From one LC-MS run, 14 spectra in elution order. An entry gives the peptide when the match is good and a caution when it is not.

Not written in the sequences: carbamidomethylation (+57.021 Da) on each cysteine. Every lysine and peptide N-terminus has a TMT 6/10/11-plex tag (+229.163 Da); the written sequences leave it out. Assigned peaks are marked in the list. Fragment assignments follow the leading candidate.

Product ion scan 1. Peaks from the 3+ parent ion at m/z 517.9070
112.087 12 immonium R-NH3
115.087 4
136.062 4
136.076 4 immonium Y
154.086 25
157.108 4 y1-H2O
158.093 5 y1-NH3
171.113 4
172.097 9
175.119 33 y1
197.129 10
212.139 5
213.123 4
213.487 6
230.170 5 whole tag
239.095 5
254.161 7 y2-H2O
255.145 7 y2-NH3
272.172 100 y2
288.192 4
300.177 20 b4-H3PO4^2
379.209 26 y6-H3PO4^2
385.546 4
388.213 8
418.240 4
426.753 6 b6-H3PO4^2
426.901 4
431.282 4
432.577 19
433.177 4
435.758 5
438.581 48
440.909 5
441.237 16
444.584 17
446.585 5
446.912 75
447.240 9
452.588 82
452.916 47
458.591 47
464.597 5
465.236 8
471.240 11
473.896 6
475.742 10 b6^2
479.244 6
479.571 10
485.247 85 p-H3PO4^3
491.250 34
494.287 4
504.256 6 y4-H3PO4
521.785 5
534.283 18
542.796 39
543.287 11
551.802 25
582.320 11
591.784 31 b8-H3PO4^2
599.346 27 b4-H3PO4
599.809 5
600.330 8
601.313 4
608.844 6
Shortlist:
1. SRGS[Phospho]PRYS[Phospho]PR 65%
2. S[Phospho]RGSPRYS[Phospho]PR 25%

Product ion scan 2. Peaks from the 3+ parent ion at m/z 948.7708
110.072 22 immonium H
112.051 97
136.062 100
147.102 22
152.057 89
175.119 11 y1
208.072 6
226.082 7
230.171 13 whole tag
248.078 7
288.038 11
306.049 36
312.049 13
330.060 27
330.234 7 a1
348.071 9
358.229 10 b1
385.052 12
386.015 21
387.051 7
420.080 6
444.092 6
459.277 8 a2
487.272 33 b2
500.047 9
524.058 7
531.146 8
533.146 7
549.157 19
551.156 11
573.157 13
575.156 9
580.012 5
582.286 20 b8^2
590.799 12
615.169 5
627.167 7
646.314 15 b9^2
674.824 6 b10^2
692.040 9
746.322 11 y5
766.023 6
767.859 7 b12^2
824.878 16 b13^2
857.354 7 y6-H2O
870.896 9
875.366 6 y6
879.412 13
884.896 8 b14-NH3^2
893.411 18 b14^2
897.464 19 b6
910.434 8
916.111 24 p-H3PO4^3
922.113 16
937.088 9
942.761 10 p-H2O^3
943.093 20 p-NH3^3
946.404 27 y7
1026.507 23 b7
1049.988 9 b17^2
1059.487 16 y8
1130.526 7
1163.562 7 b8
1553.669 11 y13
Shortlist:
1. QEPQGQEHQGGENHLAENTLY[Phospho]R 99%
PTMs: phosphorylation on Y21
Theoretical neutral mass: 2843.2827 Da
Backbone bonds with an ion: 14 of 21

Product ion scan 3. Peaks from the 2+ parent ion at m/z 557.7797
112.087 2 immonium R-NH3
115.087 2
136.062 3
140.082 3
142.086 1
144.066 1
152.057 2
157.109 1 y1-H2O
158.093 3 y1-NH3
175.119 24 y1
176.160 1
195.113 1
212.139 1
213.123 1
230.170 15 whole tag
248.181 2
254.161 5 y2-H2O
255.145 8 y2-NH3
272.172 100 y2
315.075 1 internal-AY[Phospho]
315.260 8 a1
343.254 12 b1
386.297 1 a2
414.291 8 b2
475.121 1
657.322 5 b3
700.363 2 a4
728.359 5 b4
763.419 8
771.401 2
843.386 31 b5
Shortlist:
1. IAY[Phospho]ADPR 99%
PTMs: phosphorylation on Y3
Theoretical neutral mass: 1113.5423 Da
Backbone bonds with an ion: 6 of 6

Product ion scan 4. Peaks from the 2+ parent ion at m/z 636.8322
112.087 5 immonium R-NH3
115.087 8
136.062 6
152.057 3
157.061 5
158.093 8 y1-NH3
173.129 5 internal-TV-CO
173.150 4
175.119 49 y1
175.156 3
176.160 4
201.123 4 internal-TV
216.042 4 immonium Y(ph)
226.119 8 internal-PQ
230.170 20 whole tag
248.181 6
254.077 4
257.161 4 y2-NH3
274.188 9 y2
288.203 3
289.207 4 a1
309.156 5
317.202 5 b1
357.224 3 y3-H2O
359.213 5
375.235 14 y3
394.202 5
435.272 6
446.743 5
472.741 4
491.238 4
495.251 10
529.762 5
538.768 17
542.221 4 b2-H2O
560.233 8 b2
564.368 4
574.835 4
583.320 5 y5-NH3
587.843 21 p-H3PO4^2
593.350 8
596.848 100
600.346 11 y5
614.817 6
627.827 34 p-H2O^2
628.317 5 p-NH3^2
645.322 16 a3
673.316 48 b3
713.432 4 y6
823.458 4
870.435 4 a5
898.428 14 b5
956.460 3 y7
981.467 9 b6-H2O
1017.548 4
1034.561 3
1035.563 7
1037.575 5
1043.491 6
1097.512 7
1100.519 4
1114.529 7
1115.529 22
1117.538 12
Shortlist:
1. SY[Phospho]LPQTVR 99%
PTMs: phosphorylation on Y2
Theoretical neutral mass: 1271.6478 Da
Backbone bonds with an ion: 6 of 7

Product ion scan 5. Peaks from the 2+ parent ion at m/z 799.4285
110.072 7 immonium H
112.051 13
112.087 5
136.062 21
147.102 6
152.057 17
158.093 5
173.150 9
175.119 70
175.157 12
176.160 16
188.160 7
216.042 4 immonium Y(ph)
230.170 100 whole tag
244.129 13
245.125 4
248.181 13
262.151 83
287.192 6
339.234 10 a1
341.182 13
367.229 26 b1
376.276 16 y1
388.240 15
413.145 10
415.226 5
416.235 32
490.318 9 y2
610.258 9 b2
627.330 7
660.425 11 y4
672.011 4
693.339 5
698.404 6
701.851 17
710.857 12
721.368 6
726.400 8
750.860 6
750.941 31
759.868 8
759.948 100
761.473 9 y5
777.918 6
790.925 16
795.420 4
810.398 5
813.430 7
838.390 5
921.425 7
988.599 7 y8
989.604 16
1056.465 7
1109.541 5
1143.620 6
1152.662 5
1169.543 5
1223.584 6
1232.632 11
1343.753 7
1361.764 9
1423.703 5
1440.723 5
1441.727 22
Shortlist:
1. HY[Phospho]GGLTGLNK 90%
PTMs: phosphorylation on Y2
Theoretical neutral mass: 1596.8431 Da
Backbone bonds with an ion: 6 of 9

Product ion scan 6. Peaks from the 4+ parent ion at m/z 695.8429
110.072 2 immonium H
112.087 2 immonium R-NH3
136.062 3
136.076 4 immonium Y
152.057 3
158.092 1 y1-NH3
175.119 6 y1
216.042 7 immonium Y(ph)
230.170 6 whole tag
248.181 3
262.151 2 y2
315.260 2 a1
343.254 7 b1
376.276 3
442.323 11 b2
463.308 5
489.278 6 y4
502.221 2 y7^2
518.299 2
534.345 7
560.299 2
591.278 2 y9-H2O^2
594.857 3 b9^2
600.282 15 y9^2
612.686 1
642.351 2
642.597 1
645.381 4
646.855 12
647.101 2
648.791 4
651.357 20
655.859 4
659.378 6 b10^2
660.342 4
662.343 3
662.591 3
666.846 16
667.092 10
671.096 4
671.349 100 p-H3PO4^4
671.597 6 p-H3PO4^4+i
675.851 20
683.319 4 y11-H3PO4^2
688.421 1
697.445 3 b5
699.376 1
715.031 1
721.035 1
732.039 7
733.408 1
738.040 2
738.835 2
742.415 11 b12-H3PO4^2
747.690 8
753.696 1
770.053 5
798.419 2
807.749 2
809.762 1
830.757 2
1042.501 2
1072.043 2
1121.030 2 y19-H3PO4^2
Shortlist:
1. LVPTGPTHREPS[Phospho]PVRY[Phospho]DNLSR 99%
PTMs: phosphorylation on S12 and phosphorylation on Y16
Theoretical neutral mass: 2779.3411 Da
Backbone bonds with an ion: 10 of 20

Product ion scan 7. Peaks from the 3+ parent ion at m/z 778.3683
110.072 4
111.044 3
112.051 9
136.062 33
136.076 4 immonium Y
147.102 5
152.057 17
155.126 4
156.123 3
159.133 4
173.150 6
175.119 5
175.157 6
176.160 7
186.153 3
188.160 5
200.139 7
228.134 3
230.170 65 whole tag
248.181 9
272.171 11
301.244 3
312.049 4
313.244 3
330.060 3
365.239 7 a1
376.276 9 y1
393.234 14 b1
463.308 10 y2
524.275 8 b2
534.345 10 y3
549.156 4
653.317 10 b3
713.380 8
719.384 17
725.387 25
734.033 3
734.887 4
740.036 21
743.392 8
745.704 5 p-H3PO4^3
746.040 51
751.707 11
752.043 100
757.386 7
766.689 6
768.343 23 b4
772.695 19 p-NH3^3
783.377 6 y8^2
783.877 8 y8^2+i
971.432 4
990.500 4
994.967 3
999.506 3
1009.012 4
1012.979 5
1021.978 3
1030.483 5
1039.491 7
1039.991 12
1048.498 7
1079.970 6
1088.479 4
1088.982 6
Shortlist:
1. YMEDSTY[Phospho]Y[Phospho]KASK 80%
2. YMEDST[Phospho]Y[Phospho]YKASK 5%
3. none of these 15%

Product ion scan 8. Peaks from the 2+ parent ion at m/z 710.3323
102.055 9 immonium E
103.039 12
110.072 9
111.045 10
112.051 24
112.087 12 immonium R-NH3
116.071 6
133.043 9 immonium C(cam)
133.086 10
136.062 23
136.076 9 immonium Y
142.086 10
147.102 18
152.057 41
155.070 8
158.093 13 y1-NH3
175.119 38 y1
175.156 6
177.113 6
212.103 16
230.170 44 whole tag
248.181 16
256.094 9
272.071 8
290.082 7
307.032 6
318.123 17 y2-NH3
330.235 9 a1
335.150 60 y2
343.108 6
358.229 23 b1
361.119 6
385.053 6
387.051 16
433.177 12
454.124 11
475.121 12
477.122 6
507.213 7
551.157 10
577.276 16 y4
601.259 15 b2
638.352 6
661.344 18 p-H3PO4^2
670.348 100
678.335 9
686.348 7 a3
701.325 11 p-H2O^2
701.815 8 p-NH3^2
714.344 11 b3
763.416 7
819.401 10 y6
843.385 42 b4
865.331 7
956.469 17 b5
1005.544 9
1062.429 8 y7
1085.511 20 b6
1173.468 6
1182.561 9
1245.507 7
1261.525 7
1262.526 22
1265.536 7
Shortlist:
1. QY[Phospho]LELECR 99%
PTMs: phosphorylation on Y2
Theoretical neutral mass: 1418.6468 Da
Backbone bonds with an ion: 7 of 7

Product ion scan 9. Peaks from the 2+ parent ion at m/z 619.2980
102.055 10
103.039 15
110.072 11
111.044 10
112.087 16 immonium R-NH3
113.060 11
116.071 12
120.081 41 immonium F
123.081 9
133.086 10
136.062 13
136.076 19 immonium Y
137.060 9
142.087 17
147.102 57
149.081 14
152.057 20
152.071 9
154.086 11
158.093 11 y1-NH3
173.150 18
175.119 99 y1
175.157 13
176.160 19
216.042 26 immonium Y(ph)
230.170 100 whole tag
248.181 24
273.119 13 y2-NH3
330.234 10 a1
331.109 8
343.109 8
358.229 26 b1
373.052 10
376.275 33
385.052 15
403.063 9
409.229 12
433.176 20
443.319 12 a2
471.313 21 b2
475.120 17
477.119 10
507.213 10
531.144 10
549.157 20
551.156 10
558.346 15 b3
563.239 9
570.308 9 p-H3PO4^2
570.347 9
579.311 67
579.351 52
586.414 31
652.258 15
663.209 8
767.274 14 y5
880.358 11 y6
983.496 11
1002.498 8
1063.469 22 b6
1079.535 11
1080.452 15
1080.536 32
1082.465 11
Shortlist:
1. QLSY[Phospho]FDR 95%
PTMs: phosphorylation on Y4
Theoretical neutral mass: 1236.5743 Da
Backbone bonds with an ion: 4 of 6

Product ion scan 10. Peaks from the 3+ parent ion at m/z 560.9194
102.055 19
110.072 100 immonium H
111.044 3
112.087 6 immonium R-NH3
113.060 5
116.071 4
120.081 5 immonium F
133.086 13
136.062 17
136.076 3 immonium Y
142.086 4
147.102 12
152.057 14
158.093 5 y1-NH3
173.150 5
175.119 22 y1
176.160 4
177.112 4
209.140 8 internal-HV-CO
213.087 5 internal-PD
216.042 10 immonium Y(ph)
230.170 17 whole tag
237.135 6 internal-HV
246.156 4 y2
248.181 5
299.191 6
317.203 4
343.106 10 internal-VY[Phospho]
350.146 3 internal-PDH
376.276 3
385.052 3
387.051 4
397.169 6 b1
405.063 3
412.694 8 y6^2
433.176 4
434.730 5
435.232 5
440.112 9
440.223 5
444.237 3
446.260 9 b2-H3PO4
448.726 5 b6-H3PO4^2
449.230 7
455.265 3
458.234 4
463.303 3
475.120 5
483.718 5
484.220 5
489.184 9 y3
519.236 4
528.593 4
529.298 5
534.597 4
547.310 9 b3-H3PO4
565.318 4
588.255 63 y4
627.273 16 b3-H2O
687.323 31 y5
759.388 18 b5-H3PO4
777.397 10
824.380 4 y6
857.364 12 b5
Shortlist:
1. S[Phospho]FTPDHVVY[Phospho]AR 90%
2. SFT[Phospho]PDHVVY[Phospho]AR 10%
PTMs: phosphorylation on S1 and phosphorylation on Y9
Theoretical neutral mass: 1679.7313 Da
Backbone bonds with an ion: 7 of 10

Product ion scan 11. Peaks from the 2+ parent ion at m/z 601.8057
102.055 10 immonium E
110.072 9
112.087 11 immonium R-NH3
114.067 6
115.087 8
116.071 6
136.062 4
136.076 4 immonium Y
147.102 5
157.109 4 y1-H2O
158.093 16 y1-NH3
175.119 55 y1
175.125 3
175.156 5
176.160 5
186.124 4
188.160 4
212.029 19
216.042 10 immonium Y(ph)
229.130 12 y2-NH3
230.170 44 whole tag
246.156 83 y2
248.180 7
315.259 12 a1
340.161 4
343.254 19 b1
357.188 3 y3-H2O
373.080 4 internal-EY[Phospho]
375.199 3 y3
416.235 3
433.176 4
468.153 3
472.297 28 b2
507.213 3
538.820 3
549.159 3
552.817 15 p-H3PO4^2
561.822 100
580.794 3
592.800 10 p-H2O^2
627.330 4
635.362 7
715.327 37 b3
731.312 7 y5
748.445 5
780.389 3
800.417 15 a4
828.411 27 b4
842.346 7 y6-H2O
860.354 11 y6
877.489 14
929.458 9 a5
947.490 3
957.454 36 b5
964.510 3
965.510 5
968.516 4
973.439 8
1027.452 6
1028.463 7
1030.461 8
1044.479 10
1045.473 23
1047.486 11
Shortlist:
1. IEY[Phospho]IEAR 99%
PTMs: phosphorylation on Y3
Theoretical neutral mass: 1201.5947 Da
Backbone bonds with an ion: 6 of 6

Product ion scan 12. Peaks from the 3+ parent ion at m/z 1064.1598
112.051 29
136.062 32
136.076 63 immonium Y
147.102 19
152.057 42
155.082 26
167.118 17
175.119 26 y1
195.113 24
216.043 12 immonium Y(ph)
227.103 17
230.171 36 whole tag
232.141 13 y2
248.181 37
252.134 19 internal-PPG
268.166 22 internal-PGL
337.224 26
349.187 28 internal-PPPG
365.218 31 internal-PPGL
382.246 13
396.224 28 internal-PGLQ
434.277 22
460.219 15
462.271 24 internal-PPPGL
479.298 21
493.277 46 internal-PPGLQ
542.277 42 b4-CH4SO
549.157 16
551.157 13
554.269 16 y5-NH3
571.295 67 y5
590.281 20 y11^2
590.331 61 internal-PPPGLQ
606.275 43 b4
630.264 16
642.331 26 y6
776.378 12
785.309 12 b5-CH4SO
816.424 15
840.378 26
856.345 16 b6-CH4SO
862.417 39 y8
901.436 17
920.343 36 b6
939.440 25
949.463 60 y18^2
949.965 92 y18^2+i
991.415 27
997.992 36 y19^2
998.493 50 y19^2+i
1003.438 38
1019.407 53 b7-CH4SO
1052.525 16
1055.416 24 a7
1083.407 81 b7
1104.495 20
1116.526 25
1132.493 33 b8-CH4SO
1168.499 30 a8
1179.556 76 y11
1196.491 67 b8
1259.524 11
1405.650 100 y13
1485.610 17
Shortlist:
1. GGM[Oxidation]DY[Phospho]AYIPPPGLQPEPGYGYAPNQGR 80%
2. GGM[Oxidation]DYAY[Phospho]IPPPGLQPEPGYGYAPNQGR 5%

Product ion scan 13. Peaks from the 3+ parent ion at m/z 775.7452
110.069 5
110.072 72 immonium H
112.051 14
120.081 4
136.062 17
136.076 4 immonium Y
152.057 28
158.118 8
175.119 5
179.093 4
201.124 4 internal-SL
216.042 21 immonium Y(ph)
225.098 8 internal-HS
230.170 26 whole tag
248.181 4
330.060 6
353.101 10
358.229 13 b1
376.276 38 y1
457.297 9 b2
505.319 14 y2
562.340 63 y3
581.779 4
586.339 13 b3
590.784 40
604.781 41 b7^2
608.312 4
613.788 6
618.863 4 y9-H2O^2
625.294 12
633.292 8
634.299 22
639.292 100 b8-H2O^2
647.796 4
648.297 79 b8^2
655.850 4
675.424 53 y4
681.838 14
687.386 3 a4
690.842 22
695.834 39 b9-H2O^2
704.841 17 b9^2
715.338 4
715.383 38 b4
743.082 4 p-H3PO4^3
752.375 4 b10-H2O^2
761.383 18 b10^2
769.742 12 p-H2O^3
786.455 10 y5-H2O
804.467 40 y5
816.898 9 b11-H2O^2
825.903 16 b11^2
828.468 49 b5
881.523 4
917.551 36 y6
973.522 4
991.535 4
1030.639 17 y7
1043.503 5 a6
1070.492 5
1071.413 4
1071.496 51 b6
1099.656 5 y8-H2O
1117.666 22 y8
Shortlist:
1. QVEELY[Phospho]HSLLELGEK 99%
PTMs: phosphorylation on Y6
Theoretical neutral mass: 2324.2071 Da
Backbone bonds with an ion: 14 of 14

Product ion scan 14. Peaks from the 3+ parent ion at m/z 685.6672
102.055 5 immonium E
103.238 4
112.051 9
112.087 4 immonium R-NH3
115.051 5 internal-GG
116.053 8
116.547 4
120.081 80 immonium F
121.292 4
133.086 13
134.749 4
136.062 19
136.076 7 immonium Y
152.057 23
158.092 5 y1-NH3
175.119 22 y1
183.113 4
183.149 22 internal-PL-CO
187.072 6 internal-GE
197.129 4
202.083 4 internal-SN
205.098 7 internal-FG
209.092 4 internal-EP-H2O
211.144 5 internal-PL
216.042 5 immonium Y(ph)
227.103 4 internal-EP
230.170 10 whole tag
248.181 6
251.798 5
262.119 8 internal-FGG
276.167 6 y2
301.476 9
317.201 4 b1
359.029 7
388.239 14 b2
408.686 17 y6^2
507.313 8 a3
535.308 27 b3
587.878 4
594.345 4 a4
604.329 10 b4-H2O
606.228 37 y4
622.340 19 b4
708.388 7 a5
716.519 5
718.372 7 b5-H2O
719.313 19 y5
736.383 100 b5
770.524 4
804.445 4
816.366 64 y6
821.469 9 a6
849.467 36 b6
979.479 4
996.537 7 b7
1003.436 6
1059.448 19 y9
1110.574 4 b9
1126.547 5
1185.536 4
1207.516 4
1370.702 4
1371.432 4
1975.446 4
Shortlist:
1. SAFSNLFGGEPLSY[Phospho]TR 99%
PTMs: phosphorylation on Y14
Theoretical neutral mass: 2053.9713 Da
Backbone bonds with an ion: 13 of 15

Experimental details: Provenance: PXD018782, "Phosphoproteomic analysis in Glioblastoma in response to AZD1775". The sample material stems from Homo sapiens. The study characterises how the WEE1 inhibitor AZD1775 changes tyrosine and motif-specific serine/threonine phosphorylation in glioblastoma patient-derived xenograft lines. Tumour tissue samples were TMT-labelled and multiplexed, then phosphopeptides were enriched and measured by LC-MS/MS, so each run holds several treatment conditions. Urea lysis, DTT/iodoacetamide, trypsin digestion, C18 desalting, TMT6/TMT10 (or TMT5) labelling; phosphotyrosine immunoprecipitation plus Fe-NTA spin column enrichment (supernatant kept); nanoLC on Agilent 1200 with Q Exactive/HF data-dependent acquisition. The sample: strain: patient-derived xenograft line GBM22; material: glioblastoma xenograft tumour tissue; health: glioblastoma; method: TMT6plex labelling. Cleaved with trypsin. MS2 fragmentation method: HCD.